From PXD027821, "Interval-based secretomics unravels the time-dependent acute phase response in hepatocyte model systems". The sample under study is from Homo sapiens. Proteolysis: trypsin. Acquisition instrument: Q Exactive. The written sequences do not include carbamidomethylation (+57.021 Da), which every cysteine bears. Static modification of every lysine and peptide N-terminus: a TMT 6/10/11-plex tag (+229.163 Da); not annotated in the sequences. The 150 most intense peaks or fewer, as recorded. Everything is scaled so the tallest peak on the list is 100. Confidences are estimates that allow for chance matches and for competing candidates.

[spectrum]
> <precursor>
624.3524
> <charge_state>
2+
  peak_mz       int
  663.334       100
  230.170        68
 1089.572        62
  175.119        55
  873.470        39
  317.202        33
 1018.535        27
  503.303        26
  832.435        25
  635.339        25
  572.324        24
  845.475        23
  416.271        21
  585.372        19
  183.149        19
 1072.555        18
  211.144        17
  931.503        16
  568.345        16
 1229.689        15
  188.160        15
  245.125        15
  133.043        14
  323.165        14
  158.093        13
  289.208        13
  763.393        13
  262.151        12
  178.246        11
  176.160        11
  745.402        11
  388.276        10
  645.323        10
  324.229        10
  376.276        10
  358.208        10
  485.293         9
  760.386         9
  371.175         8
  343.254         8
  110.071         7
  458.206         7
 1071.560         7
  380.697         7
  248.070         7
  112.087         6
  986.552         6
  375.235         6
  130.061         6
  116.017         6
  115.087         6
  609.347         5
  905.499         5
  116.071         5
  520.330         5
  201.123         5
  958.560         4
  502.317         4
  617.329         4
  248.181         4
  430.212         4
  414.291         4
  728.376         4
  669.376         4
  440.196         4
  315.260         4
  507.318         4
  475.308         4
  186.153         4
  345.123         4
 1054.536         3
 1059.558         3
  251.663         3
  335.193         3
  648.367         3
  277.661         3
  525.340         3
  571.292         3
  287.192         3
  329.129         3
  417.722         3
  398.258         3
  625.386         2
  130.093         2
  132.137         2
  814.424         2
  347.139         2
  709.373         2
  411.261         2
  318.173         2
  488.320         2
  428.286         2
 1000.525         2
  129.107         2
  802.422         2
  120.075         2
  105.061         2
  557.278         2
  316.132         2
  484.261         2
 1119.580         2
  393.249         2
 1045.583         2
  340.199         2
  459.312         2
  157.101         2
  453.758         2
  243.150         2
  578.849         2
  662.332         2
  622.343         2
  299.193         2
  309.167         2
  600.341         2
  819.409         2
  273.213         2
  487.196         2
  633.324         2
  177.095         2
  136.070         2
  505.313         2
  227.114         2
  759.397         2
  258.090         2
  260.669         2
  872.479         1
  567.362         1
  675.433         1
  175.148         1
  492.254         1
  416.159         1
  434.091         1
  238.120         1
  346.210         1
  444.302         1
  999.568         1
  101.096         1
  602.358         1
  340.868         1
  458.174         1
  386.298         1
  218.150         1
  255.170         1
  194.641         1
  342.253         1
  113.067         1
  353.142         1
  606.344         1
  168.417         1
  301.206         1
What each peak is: 175.119 = y1+, 262.151 = y2+, 375.235 = y3+, 488.320 = y4+, 585.372 = y5+, 745.402 = y6+, 832.435 = y7+, 931.503 = y8+, 317.202 = b1+, 416.271 = b2+, 503.303 = b3+, 663.334 = b4+, 760.386 = b5+, 873.470 = b6+, 986.552 = b7+, 158.093 = y1-NH3+, 245.125 = y2-NH3+, 358.208 = y3-NH3+, 567.362 = y5-H2O+, 568.345 = y5-NH3+, 728.376 = y6-NH3+, 814.424 = y7-H2O+, 398.258 = b2-H2O+, 485.293 = b3-H2O+, 645.323 = b4-H2O+, 289.208 = a1+, 388.276 = a2+, 475.308 = a3+, 635.339 = a4+, 845.475 = a6+, 958.560 = a7+, 183.149 = PL-CO internal, 201.123 = LS internal, 211.144 = PL internal, 248.070 = SC internal, 258.090 = CP internal, 324.229 = PLL internal, 329.129 = VSC-H2O internal, 345.123 = SCP internal, 347.139 = VSC internal, 371.175 = CPL internal, 411.261 = PLLS internal, 458.206 = SCPL internal, 484.261 = CPLL internal, 112.087 = imm. R-NH3, 133.043 = imm. C(cam), 230.170 = cleaved tag
Match: SVSCPLLSR 99%
Modifications: only the fixed ones
Calculated monoisotopic mass: 1246.6906 Da
Share of listed intensity explained: 61%
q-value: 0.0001
Source protein: Epidermal growth factor receptor kinase substrate 8-like protein 2 (EPS8L2, Q9H6S3)
Neutral mass: 1246.690 Da
Order taken from the database: none